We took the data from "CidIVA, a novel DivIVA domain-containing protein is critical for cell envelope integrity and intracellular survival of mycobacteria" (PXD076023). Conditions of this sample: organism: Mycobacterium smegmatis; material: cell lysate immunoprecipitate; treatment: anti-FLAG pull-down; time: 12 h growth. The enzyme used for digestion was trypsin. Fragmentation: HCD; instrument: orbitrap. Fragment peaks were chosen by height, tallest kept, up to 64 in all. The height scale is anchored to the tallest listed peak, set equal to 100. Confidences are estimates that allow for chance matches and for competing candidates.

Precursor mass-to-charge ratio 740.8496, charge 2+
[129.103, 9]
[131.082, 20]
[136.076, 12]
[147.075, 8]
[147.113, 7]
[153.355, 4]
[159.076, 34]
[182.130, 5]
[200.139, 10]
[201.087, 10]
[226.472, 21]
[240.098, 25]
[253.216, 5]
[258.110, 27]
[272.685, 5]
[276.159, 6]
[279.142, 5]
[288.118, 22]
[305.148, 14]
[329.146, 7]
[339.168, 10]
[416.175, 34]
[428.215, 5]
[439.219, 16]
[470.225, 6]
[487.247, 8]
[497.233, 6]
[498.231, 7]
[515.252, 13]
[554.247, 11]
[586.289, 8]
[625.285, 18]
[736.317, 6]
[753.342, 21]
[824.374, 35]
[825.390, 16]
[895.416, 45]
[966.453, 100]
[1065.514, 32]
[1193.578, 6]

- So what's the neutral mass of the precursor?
  First m/z − 1.00728, then × 2: 1479.685 Da.

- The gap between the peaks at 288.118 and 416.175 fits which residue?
  The step is 128.057; glutamine (Q) has residue mass 128.059 and matches it.

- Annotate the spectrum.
  * 966.453 = y9
* 895.416 = y8
* 824.374 = y7
* 416.175 = b4
* 159.076 = b2
* 1065.514 = y10
* 258.110 = EQ internal
* 240.098 = EQ-H2O internal
* 288.118 = b3
* 753.342 = y6
* 131.082 = a2
* 625.285 = y5
* 439.219 = y3
* 515.252 = b5
* 136.076 = imm(Y)
* 554.247 = y4
* 201.087 = AE internal
* 129.103 = y1-H2O
* 586.289 = b6
* 329.146 = AEQ internal
* 147.113 = y1
* 736.317 = y6-NH3
* 276.159 = y2
* 1193.578 = y11
* 497.233 = b5-H2O
* 428.215 = AEQV internal

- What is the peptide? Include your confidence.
  * SAEQVAAAQADYEK - 99%

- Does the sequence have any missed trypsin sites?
  No, none.

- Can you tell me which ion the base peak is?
  m/z 966.453 = y9; the last 9 residues (AAAQADYEK), charge 1+.

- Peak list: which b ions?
  b2, b3, b4, b5 and b6.